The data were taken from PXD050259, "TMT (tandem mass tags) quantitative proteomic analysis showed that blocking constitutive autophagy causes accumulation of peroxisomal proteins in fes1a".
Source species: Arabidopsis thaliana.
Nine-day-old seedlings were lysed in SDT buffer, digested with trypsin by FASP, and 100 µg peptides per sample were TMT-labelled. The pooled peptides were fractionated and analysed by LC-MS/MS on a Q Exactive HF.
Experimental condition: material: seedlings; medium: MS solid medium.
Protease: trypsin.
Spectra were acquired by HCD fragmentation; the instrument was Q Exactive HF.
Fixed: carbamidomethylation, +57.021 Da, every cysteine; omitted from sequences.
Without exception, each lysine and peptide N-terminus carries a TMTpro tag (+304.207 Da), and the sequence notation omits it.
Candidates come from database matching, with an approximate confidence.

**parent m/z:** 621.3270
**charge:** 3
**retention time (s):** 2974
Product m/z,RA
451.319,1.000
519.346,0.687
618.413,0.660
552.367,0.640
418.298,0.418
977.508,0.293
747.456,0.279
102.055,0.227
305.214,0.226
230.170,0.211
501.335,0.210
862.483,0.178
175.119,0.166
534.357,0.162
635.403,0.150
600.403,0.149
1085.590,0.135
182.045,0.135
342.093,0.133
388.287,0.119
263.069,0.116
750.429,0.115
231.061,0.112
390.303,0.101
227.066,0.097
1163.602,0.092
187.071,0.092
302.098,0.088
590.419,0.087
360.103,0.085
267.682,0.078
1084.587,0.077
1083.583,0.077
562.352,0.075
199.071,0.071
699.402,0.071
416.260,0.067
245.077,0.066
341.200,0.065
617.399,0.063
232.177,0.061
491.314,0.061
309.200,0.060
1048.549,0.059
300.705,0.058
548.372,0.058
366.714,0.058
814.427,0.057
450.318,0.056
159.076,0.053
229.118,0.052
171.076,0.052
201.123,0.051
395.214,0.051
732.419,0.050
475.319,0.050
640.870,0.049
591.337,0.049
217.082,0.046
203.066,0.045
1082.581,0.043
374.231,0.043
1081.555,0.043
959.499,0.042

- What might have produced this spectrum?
  LTVEDDADM[Oxidation]TK
Match confidence: very high

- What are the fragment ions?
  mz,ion
451.319,y1
552.367,y2
699.402,y3
814.427,y4
418.298,b1
519.346,b2
618.413,b3
747.456,b4
862.483,b5
977.508,b6
1048.549,b7
534.357,y2-H2O
267.682,y2-H2O^2
635.403,y3-CH4SO
341.200,y3-H2O^2
750.429,y4-CH4SO
501.335,b2-H2O
600.403,b3-H2O
959.499,b6-H2O
390.303,a1
590.419,a3
159.076,internal DA-CO
187.071,internal DA
201.123,internal TV
203.066,internal DD-CO
217.082,internal ED-CO
227.066,internal ED-H2O
229.118,internal VE
231.061,internal DD
245.077,internal ED
263.069,internal DM[Oxidation]
302.098,internal DDA
342.093,internal EDD-H2O
360.103,internal EDD
102.055,imm(E)
305.214,intact tag

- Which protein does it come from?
  Alanine--tRNA ligase, chloroplastic/mitochondrial (EMB86, Q9FFC7), residues 526 to 536; it is shared, with other genes numbering 2.